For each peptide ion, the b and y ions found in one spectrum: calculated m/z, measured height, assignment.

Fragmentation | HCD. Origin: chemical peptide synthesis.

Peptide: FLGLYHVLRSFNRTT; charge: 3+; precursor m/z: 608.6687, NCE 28
221.113|2 [y2]  261.160|140 [b2]  318.181|97 [b3]  431.265|13 [b4]  441.233|9 [y7(2+)]
491.257|3 [y4]  497.775|20 [y8(2+)]  547.309|39 [y9(2+)]  550.324|6 [b9(2+)]  593.840|2 [b10(2+)]
594.329|7 [b5]  615.839|122 [y10(2+)]  638.326|3 [y5]  667.374|1 [b11(2+)]  697.370|228 [y11(2+)]
725.358|7 [y6]  731.388|4 [b6]  753.912|56 [y12(2+)]  782.423|999 [y13(2+)]  830.456|7 [b7]
838.965|106 [y14(2+)]

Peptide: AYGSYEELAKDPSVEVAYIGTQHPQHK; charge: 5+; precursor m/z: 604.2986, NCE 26
147.113|34 [y1]  235.108|140 [b2]  284.172|24 [y2]  292.129|21 [b3]  349.189|12 [y9(3+)]
379.161|20 [b4]  387.704|6 [y6(2+)]  403.544|19 [y10(3+)]  412.230|7 [y3]  427.223|13 [y11(3+)]
438.228|21 [y7(2+)]  460.246|20 [y12(3+)]  466.738|315 [y8(2+)]  509.283|135 [y4]  523.281|279 [y9(2+)]
536.283|6 [y14(3+)]  542.225|8 [b5]  597.644|22 [y16(3+)]  604.812|999 [y10(2+)]  614.280|27 [b11(2+)]
640.331|475 [y11(2+)]  646.342|36 [y5]  662.806|14 [b12(2+)]  671.267|16 [b6]  678.685|8 [y18(3+)]
689.865|223 [y12(2+)]  702.364|36 [y19(3+)]  706.322|76 [b13(2+)]  740.059|21 [y20(3+)]  754.386|135 [y13(2+)]
755.857|42 [b14(2+)]  774.401|16 [y6]  783.073|24 [y21(3+)]  800.310|19 [b7]  803.920|19 [y14(2+)]
820.378|127 [b15(2+)]  826.087|11 [y22(3+)]  847.436|10 [y15(2+)]  869.912|16 [b16(2+)]  875.448|19 [y7]
880.442|16 [y23(3+)]  895.963|11 [y16(2+)]  905.431|13 [b17(2+)]  913.394|22 [b8]  932.470|83 [y8]
984.431|17 [b9]  1045.554|20 [y9]  1112.526|11 [b10]  1227.553|17 [b11]  1411.638|6 [b13]

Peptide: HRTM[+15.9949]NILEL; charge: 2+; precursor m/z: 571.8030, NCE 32
132.102|92 [y1]  261.145|36 [y2]  271.629|9 [b4(2+)]  294.167|48 [b2]  328.650|415 [b5(2+)]
374.229|18 [y3]  385.192|999 [b6(2+)]  441.734|278 [b7(2+)]  506.256|223 [b8(2+)]  542.250|25 [b4]
656.293|242 [b5]  769.377|311 [b6]  882.461|232 [b7]  1005.540|12 [y8]  1011.504|78 [b8]

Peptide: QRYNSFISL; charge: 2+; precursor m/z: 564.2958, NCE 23
132.102|105 [y1]  219.134|839 [y2]  285.167|16 [b2]  325.156|11 [b5(2+)]  332.218|57 [y3]
398.690|119 [b6(2+)]  455.233|137 [b7(2+)]  498.749|219 [b8(2+)]  562.273|24 [b4]  649.305|76 [b5]
796.374|484 [b6]  909.458|999 [b7]  996.490|110 [b8]

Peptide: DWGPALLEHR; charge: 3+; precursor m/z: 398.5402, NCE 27
156.593|8 [y2(2+)]  175.119|179 [y1]  277.656|48 [y4(2+)]  302.114|223 [b2]  312.178|388 [y2]
334.198|104 [y5(2+)]  359.135|15 [b3]  369.716|65 [y6(2+)]  418.243|478 [y7(2+)]  441.220|509 [y3]
446.754|999 [y8(2+)]  527.225|40 [b5]  554.305|953 [y4]  640.309|35 [b6]  667.389|509 [y5]
738.426|633 [y6]  835.478|24 [y7]

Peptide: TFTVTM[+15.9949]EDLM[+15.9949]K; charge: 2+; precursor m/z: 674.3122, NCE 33
147.113|305 [y1]  249.123|987 [b2]  294.148|288 [y2]  350.171|445 [b3]  399.672|53 [y6(2+)]
407.232|254 [y3]  450.196|228 [y7(2+)]  522.259|183 [y4]  550.287|63 [b5]  651.302|203 [y5]
798.337|204 [y6]  899.385|999 [y7]  998.453|276 [y8]  1099.501|644 [y9]

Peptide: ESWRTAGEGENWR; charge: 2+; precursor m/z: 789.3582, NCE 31
175.119|480 [y1]  475.241|294 [y3]  559.262|138 [b4]  661.305|432 [y5]  724.837|999 [y12(2+)]
731.347|127 [b6]  788.369|112 [b7]  847.369|403 [y7]  917.411|387 [b8]  918.406|379 [y8]
1019.454|539 [y9]  1103.475|250 [b10]  1217.518|274 [b11]  1403.597|114 [b12]

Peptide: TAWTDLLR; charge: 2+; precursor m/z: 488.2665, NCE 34
173.092|275 [b2]  175.119|182 [y1]  288.203|50 [y2]  359.171|28 [b3]  401.287|334 [y3]
402.224|19 [y6(2+)]  460.219|5 [b4]  516.314|295 [y4]  617.362|868 [y5]  803.441|999 [y6]
874.478|105 [y7]

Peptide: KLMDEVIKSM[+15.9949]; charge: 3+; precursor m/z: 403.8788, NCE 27
166.053|165 [y1]  242.186|177 [b2]  247.636|73 [y4(2+)]  253.085|285 [y2]  297.170|20 [y5(2+)]
309.152|16 [b5(2+)]  373.227|88 [b3]  381.180|407 [y3]  488.254|250 [b4]  494.264|999 [y4]
522.792|100 [b9(2+)]  593.333|117 [y5]  617.296|545 [b5]  716.365|82 [b6]

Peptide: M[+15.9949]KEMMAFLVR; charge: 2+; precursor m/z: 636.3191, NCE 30
175.119|317 [y1]  276.138|273 [b2]  387.271|52 [y3]  405.180|226 [b3]  534.340|152 [y4]
562.801|56 [y9(2+)]  605.377|272 [y5]  736.417|409 [y6]  867.458|601 [y7]  996.501|999 [y8]

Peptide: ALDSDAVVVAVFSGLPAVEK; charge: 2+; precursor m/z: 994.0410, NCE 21
147.113|99 [y1]  276.155|226 [y2]  375.224|135 [y3]  387.187|31 [b4]  446.261|33 [y4]
502.214|88 [b5]  543.314|999 [y5]  573.251|189 [b6]  656.398|112 [y6]  672.320|623 [b7]
713.419|521 [y7]  771.388|675 [b8]  800.451|483 [y8]  870.457|652 [b9]  941.494|595 [b10]
947.520|874 [y9]  1040.562|568 [b11]  1046.588|660 [y10]  1117.625|929 [y11]  1187.631|290 [b12]
1216.694|821 [y12]  1274.663|233 [b13]  1315.762|708 [y13]  1331.684|84 [b14]  1414.830|161 [y14]
1444.768|485 [b15]  1485.868|85 [y15]  1612.858|73 [b17]  1711.927|84 [b18]  1840.969|48 [b19]

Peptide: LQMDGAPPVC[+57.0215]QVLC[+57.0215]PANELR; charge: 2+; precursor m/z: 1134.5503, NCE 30
175.119|32 [y1]  242.150|94 [b2]  288.203|45 [y2]  373.190|5 [b3]  417.246|16 [y3]
488.217|31 [b4]  531.289|23 [y4]  545.239|5 [b5]  602.326|5 [y5]  616.276|36 [b6]
699.378|231 [y6]  713.329|5 [b7]  778.390|25 [y13(2+)]  810.381|4 [b8]  826.916|999 [y14(2+)]
859.409|147 [y7]  909.450|12 [b9]  972.493|109 [y8]  1069.480|9 [b10]  1071.562|52 [y9]
1199.620|39 [y10]  1359.651|80 [y11]  1458.719|15 [y12]  1555.772|69 [y13]  1652.825|194 [y14]
1723.862|5 [y15]  1780.883|5 [y16]  1895.910|4 [y17]

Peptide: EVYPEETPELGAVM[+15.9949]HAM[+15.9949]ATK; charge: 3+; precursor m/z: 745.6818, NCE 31
147.113|186 [y1]  229.118|999 [b2]  248.160|59 [y2]  319.198|62 [y3]  392.182|85 [b3]
411.186|66 [y7(2+)]  460.720|66 [y8(2+)]  466.233|81 [y4]  524.749|81 [y10(2+)]  537.270|120 [y5]
581.291|104 [y11(2+)]  645.813|86 [y12(2+)]  674.329|185 [y6]  694.339|589 [y13(2+)]  744.863|230 [y14(2+)]
809.384|188 [y15(2+)]  821.364|150 [y7]  873.906|165 [y16(2+)]  920.433|132 [y8]  922.432|599 [y17(2+)]
991.470|107 [y9]  1003.964|133 [y18(2+)]  1048.491|267 [y10]  1161.575|90 [y11]  1387.671|296 [y13]

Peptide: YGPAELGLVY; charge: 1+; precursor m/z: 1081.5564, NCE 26
221.092|5 [b2]  281.150|14 [y2]  318.145|19 [b3]  389.182|64 [b4]  394.234|8 [y3]
518.225|212 [b5]  564.339|59 [y5]  631.309|357 [b6]  688.330|235 [b7]  693.382|38 [y6]
801.414|790 [b8]  861.472|152 [y8]  900.483|999 [b9]  918.493|26 [y9]